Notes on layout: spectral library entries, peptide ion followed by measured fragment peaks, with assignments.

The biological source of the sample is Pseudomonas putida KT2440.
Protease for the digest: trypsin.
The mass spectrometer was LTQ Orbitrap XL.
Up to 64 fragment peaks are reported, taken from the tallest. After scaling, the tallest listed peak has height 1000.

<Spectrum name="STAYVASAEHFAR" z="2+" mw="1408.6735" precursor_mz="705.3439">
<mz_values>110.0714 129.1024 136.0755 171.0765 175.1191 178.0540 210.0252 242.1131 260.1241 395.1942 423.1898 530.2816 611.3027 730.3713 817.3886 872.4535 888.4304 943.5103 987.5032 1150.5786</mz_values>
<intensity_values>153 206 307 200 175 81 399 510 351 80 217 84 78 81 345 38 1000 87 496 38</intensity_values>
<label>"imm H" "" "imm Y" "b2-H2O" "y1" "" "" "b3-H2O" "b3" "a4" "b4" "y4" "y11^2" "y6" "y7" "" "y8" "" "y9" "y10"</label>
</Spectrum>
Confidence in the match: 99%

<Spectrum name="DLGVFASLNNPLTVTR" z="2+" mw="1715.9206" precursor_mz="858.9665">
<mz_values>120.0805 129.1017 175.1178 201.1230 229.1170 276.1660 286.1389 357.2123 385.2068 476.2878 660.3974 686.4170 800.4578 914.5030 1027.5889 1114.6189 1185.6560 1332.7220</mz_values>
<intensity_values>190 93 78 277 312 181 1000 202 227 33 78 310 122 482 225 703 544 861</intensity_values>
<label>"imm F" "" "y1" "a2" "b2" "y2" "b3" "a4" "b4" "" "" "y6" "y7" "y8" "y9" "y10" "y11" "y12"</label>
</Spectrum>
Confidence in the match: 99%